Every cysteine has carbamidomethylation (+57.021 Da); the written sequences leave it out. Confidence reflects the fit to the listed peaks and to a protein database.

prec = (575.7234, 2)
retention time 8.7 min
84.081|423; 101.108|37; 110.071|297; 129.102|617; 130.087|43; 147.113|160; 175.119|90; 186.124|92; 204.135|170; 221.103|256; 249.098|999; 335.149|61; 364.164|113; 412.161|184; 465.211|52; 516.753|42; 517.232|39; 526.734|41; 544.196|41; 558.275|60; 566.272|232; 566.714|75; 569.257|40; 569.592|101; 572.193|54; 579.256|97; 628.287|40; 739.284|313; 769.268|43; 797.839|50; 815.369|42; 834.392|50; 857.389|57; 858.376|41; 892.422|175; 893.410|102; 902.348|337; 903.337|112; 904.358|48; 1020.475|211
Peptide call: (pyro)-QHYCNTCGK
Confidence: 99%
Molecular formula: C46H67N15O16S2
Theoretical neutral mass: 1149.4332 Da
Explained intensity: 73%
Source protein: Sal-like protein 1 (SALL1, Q9NSC2)
Residues: 1133-1141
Taxon: Homo sapiens
Precursor neutral mass: 1149.432 Da
What each peak is: 84.081 = imm. K-NH3, 101.108 = imm. K, 110.071 = imm. H, 129.102 = y1-H2O, 130.087 = y1-NH3, 147.113 = y1, 186.124 = y2-H2O, 204.135 = y2, 221.103 = a2, 249.098 = b2, 364.164 = y3, 412.161 = b3, 465.211 = y4, 544.196 = a4, 566.714 = p-H2O++, 572.193 = b4, 579.256 = y5, 739.284 = y6, 769.268 = b6-H2O, 902.348 = y7

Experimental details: Sample organism: Homo sapiens. Sample details: strain: U2OS; treatment: hydroxyurea; time: 2 h; extract: His10-SUMO-2 conjugate purification (denaturing). Enzyme: trypsin. Precursors were fragmented using HCD.